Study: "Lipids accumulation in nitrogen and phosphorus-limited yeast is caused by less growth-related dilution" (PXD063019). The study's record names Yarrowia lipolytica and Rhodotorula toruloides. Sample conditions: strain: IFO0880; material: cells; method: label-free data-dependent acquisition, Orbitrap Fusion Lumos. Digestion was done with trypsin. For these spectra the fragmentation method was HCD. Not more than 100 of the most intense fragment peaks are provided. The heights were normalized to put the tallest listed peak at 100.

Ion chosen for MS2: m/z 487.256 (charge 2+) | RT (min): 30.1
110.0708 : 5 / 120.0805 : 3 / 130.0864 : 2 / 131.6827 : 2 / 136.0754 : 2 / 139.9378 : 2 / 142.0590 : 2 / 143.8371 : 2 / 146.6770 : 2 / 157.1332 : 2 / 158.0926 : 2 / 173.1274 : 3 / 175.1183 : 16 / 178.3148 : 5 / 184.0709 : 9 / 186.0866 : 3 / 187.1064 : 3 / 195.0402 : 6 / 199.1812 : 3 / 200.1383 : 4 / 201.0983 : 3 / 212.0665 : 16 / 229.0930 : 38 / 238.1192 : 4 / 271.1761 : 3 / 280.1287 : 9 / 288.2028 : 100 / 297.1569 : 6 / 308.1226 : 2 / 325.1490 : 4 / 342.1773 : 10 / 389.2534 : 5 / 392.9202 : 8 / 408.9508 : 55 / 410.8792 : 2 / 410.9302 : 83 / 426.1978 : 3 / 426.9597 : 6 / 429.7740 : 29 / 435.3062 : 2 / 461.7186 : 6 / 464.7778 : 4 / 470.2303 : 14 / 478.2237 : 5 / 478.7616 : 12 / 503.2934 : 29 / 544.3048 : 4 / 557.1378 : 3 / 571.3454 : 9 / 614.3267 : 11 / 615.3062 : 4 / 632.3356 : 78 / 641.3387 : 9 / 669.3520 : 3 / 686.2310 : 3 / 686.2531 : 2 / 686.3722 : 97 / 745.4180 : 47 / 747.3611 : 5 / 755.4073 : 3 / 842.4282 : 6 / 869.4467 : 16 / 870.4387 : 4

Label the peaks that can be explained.
175.1183 -> y(1) +R, 288.2028 -> y(2) +L, 389.2534 -> y(3) +T, 503.2934 -> y(4) +N, 632.3356 -> y(5) +E, 745.4180 -> y(6) +I, 229.0930 -> b(2) +NN, 342.1773 -> b(3) +I, 158.0926 -> y(1)-17, 271.1761 -> y(2)-17, 614.3267 -> y(5)-18, 615.3062 -> y(5)-17, 842.4282 -> y(7)-17, 212.0665 -> b(2)-17, 325.1490 -> b(3)-17, 201.0983 -> a(2)

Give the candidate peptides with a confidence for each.
NNIENTLR
ID confidence: secure

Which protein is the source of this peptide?
RHTO0S03e09648g1_1 (RHTO0S_03e09648g, A0A061ALP9, Rhodotorula toruloides), residues 73 to 80 (not unique: other genes encoding it, 2).